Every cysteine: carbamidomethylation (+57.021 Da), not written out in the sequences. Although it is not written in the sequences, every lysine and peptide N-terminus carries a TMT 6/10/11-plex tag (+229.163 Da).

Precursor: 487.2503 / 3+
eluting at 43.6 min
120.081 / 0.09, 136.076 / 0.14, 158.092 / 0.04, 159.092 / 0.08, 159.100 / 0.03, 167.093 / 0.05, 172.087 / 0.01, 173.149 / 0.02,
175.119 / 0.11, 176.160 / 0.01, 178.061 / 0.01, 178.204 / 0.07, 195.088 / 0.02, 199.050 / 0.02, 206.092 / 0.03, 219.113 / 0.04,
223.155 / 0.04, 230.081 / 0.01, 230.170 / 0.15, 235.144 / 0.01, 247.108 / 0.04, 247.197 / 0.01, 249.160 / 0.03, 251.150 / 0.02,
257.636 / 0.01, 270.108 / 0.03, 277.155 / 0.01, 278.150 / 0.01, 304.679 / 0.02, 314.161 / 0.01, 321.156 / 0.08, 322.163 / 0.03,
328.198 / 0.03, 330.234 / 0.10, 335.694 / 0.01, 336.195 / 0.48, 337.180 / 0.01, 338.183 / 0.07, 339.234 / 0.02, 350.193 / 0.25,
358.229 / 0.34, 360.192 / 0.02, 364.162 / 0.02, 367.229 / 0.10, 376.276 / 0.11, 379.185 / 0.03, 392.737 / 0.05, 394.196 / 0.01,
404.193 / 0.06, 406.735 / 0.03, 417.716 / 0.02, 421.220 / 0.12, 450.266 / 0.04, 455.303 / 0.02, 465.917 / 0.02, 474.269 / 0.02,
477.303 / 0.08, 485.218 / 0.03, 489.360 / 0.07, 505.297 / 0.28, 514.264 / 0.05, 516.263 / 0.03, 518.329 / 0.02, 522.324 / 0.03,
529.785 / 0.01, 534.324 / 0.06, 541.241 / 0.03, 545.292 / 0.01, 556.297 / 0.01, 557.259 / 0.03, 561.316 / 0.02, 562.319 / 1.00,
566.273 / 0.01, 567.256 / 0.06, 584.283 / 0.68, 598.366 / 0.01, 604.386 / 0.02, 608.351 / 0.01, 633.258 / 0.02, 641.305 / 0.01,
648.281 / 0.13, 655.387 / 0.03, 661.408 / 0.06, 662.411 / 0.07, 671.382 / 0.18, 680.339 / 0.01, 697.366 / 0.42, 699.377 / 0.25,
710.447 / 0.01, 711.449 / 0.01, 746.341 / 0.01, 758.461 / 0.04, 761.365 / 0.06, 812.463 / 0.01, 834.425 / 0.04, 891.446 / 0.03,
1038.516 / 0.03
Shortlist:
#1 QFGHIYM[Oxidation]YR, 0.99
Mods: oxidation on M7
Precursor mass error: +0.7 ppm
From protein: Urocanate hydratase (Uroc1, Q8VC12)
Location: 70-78
Taxon: Mus musculus
Observed mass: 1458.729 Da
Order not fixed by the main ion series: none
Peaks accounted for:
175.119  y1
338.183  y2
485.218  y3
648.281  y4
761.365  y5
358.229  b1
505.297  b2
562.319  b3
699.377  b4
350.193  b4^2
812.463  b5
406.735  b5^2
158.092  y1-NH3
321.156  y2-NH3
421.220  y3-CH4SO
584.283  y4-CH4SO
697.366  y5-CH4SO
834.425  y6-CH4SO
891.446  y7-CH4SO
1038.516  y8-CH4SO
545.292  b3-NH3
330.234  a1
477.303  a2
534.324  a3
671.382  a4
465.917  precursor-CH4SO^3
167.093  int GH-CO
195.088  int GH
223.155  int HI-CO
249.160  int IY-CO
251.150  int HI
277.155  int IY
120.081  immonium F
136.076  immonium Y
230.170  intact tag

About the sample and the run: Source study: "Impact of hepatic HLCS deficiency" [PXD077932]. organism=Mus musculus. Sample details: run type: fraction series; material: liver; genotype: Hlcs floxed; time: 24 h fasted; tmt mix: eGFP-injected control and iCre-injected Hlcs liver knockout; fraction: 5. The digesting enzyme was trypsin. The fragmentation method was HCD, and the measurements were made on Orbitrap Fusion Lumos.